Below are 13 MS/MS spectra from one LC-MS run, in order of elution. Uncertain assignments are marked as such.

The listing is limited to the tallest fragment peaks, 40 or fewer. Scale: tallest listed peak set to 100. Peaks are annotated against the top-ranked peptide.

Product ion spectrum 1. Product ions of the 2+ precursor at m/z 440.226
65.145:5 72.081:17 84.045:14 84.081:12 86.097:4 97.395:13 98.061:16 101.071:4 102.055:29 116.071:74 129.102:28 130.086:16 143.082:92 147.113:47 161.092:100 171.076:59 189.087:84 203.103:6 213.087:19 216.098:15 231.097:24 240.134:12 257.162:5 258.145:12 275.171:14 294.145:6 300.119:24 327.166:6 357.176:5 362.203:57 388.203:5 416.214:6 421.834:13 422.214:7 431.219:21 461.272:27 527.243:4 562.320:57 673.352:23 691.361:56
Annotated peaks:
y1 147.113
y2 275.171
y3 362.203
y4 461.272
y5 562.320
y6 691.361
b2 189.087
y1-H2O 129.102
y1-NH3 130.086
y2-H2O 257.162
y2-NH3 258.145
y6-H2O 673.352
b2-H2O 171.076
b3-H2O 300.119
a2 161.092
prec-H2O 2+ 431.219
int(TE-CO) 203.103
int(TE-H2O) 213.087
int(SQ) 216.098
int(TE) 231.097
int(TVSQ) 416.214
immonium V 72.081
immonium E-H2O 84.045
immonium K-NH3 84.081
immonium Q 101.071
immonium E 102.055
Putative peptide: STETVSQK (99%)

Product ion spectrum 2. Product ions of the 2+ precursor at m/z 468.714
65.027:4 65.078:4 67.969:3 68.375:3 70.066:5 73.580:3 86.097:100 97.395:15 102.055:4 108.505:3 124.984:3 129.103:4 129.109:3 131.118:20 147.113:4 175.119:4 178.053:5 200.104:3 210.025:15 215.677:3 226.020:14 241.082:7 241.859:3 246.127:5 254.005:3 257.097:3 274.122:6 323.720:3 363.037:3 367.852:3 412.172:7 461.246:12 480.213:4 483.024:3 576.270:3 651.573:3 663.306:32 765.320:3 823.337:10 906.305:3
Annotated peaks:
y1 175.119
y4 461.246
y5 576.270
y6 663.306
y7 823.337
y7 2+ 412.172
b2 274.122
a2 246.127
int(AQ) 200.104
immonium L/I 86.097
Putative peptide: IC(cam)SDAQSR (85%)

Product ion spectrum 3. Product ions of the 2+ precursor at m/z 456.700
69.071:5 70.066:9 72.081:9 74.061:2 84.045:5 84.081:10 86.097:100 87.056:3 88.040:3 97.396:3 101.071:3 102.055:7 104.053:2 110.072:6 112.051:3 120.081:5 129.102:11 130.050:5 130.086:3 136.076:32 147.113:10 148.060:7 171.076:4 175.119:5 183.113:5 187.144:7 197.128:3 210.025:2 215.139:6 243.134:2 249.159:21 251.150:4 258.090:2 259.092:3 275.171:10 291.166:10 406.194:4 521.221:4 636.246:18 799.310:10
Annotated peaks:
y1 147.113
y3 291.166
y4 406.194
y5 521.221
y6 636.246
y7 799.310
y1-H2O 129.102
y1-NH3 130.086
a2 249.159
immonium K-NH3 84.081
immonium L/I 86.097
immonium D 88.040
immonium Y 136.076
Putative peptide: IYDDDGSK (98%)

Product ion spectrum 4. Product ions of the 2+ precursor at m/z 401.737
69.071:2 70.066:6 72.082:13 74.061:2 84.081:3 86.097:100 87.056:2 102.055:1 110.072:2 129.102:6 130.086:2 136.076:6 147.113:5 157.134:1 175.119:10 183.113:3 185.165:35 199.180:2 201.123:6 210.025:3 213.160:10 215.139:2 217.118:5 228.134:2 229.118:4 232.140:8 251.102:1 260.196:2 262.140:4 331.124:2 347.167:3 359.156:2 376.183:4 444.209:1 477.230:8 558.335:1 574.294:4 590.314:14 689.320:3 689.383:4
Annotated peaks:
y1 147.113
y2 262.140
y3 376.183
y4 477.230
y5 590.314
y6 689.383
b2 213.160
y1-H2O 129.102
y1-NH3 130.086
y3-NH3 359.156
a2 185.165
int(IT) 215.139
int(TND) 331.124
int(ITND) 444.209
immonium V 72.082
immonium T 74.061
immonium K-NH3 84.081
immonium L/I 86.097
immonium N 87.056
Putative peptide: IVITNDK (95%)

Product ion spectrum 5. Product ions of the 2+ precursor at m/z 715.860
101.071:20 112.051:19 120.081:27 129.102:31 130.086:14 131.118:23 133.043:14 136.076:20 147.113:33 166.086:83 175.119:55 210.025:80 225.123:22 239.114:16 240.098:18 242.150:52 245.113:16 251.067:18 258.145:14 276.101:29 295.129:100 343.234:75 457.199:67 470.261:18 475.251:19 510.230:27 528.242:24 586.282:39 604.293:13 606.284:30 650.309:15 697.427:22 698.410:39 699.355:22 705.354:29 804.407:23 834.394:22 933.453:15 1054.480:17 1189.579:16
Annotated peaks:
y1 147.113
y4 475.251
y5 604.293
y7 804.407
y8 933.453
y10 1189.579
b2 242.150
y1-H2O 129.102
y1-NH3 130.086
y2-NH3 258.145
y5-H2O 586.282
y11-H2O 2+ 650.309
b2-NH3 225.123
immonium Q 101.071
Putative peptide: LQQQESLEAEQK (95%)

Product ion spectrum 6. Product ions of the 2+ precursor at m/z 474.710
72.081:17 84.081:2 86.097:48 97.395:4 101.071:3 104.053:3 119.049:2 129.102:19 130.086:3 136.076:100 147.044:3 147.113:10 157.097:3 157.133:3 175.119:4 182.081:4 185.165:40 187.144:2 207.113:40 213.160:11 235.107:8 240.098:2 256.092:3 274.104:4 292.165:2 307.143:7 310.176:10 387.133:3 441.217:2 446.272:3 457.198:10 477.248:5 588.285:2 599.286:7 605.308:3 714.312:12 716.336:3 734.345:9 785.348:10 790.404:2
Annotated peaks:
y1 147.113
y2 310.176
y3 441.217
y5 599.286
y6 714.312
y7 785.348
b2 235.107
y1-H2O 129.102
y1-NH3 130.086
y2-H2O 292.165
a2 207.113
int(DGT-H2O) 256.092
int(DGT) 274.104
immonium K-NH3 84.081
immonium M 104.053
immonium Y 136.076
Putative peptide: YADGTMYK (95%)

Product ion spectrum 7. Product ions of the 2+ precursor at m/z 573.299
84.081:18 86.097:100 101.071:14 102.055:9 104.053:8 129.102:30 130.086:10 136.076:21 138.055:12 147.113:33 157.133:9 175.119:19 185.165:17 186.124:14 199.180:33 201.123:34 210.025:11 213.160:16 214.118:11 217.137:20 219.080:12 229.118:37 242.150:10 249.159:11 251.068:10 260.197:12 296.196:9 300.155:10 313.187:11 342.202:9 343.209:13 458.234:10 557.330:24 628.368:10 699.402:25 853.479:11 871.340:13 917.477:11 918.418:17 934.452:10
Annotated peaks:
y1 147.113
y5 557.330
y6 628.368
y7 699.402
y9 917.477
b2 229.118
b3 300.155
y1-H2O 129.102
y1-NH3 130.086
y9-CH4SO 853.479
a2 201.123
int(AM(ox)) 219.080
immonium K-NH3 84.081
immonium L/I 86.097
immonium E 102.055
immonium M 104.053
Putative peptide: VEAM(ox)AAPLAEK (90%)

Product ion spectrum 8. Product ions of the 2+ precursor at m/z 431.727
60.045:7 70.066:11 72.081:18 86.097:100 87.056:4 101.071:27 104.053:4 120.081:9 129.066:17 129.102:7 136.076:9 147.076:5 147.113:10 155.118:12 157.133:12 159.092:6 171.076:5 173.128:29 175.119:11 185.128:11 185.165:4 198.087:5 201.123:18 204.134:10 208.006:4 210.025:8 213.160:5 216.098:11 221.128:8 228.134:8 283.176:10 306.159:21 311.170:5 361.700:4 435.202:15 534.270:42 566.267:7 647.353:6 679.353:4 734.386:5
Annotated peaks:
y1 175.119
y2 306.159
y3 435.202
y4 534.270
y5 647.353
y6 734.386
b2 129.066
b3 216.098
b3-H2O 198.087
b4-H2O 311.170
a2 101.071
int(SI-CO) 173.128
int(IV-CO) 185.165
int(SI) 201.123
int(IV) 213.160
immonium S 60.045
immonium V 72.081
immonium L/I 86.097
immonium M 104.053
Putative peptide: GASIVEMR (95%)

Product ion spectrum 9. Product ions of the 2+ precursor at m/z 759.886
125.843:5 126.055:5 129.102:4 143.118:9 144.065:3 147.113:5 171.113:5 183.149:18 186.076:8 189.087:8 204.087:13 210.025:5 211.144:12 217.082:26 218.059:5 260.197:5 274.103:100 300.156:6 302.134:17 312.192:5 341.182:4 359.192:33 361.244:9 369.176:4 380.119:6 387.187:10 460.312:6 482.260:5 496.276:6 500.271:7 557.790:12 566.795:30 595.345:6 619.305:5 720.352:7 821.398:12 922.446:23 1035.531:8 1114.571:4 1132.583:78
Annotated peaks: -
Putative peptide: unidentified

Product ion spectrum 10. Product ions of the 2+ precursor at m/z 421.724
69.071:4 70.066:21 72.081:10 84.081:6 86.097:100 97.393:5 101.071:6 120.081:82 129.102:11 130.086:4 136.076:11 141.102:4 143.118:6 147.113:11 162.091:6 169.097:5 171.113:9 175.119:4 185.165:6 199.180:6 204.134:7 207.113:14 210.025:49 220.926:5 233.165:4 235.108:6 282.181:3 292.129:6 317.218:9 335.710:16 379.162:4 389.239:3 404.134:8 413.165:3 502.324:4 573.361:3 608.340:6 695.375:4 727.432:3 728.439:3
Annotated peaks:
y1 147.113
y2 204.134
y3 317.218
y5 608.340
y6 695.375
b2 235.108
y1-H2O 129.102
y1-NH3 130.086
a2 207.113
int(IG-CO) 143.118
int(IG) 171.113
int(YQ) 292.129
int(SYQ) 379.162
immonium K-NH3 84.081
immonium L/I 86.097
immonium Q 101.071
immonium F 120.081
immonium Y 136.076
Putative peptide: FSYQIGK (70%)

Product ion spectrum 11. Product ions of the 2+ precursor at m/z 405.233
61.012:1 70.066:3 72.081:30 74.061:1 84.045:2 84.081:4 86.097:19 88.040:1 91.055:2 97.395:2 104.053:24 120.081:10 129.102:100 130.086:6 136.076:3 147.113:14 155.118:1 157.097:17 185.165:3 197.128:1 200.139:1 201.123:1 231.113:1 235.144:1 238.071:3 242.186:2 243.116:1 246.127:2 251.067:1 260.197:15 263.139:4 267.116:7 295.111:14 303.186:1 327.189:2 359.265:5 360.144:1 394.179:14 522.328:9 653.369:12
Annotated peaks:
y1 147.113
y2 260.197
y3 359.265
y4 522.328
y5 653.369
y5 2+ 327.189
b2 157.097
y1-NH3 130.086
y2-H2O 242.186
a2 129.102
int(YV-CO) 235.144
int(YV) 263.139
int(MY-CO) 267.116
int(MY) 295.111
int(VMY) 394.179
immonium V 72.081
immonium K-NH3 84.081
immonium L/I 86.097
immonium M 104.053
immonium Y 136.076
Putative peptide: GVMYVIK (90%)

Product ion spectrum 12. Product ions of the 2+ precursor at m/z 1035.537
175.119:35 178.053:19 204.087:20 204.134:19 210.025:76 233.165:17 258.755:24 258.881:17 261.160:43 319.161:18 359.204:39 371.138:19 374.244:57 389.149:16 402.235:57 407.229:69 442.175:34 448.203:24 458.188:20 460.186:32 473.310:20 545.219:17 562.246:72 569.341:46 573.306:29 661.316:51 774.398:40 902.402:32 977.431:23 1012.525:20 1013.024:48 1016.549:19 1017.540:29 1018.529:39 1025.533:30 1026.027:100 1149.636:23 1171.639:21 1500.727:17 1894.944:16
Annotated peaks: -
Putative peptide: no reliable match

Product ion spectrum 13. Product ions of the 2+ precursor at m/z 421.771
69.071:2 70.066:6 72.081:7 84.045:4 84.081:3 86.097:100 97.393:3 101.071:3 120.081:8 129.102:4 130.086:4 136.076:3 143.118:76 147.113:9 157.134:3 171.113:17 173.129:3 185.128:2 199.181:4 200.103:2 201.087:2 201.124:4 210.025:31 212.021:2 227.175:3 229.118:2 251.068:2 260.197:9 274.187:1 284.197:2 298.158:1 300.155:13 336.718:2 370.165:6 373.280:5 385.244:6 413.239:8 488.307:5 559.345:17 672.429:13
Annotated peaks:
y1 147.113
y2 260.197
y3 373.280
y4 488.307
y5 559.345
y6 672.429
y6 2+ 336.718
b2 171.113
b3 284.197
y1-H2O 129.102
y1-NH3 130.086
a2 143.118
int(IA-CO) 157.134
int(IA) 185.128
int(LI-CO) 199.181
int(DI-CO) 201.124
int(LI) 227.175
int(DI) 229.118
int(IAD) 300.155
int(LIAD) 413.239
immonium K-NH3 84.081
immonium L/I 86.097
Putative peptide: GLIADIIK (90%)

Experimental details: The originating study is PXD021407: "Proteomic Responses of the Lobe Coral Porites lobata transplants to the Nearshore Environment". Source organism: Porites lobata. Conditions of this sample: material: coral fragment; extract: host S9 post-mitochondrial protein fraction, tryptic digest. The protease here was trypsin. For these measurements the instrument was Q Exactive and fragmentation was done by HCD.